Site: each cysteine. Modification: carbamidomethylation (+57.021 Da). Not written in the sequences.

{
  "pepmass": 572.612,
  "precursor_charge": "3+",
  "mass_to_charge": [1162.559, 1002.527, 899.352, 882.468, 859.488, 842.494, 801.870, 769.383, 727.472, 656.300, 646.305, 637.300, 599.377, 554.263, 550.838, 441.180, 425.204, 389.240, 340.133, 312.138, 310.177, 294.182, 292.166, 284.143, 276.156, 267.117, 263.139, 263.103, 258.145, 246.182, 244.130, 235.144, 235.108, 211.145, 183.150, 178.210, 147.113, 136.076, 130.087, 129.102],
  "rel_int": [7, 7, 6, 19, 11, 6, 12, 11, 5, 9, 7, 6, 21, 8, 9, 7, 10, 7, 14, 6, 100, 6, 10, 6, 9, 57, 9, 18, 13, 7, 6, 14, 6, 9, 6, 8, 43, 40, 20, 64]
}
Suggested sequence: unidentified
Precursor neutral mass: 1714.814 Da

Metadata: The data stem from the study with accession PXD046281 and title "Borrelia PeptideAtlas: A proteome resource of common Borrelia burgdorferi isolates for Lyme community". The biological source of the sample is Borreliella burgdorferi. Sample details: run type: fraction series; strain: B31-5A4; extract: total proteome, high pH reversed-phase fractionation; fraction: fraction 11.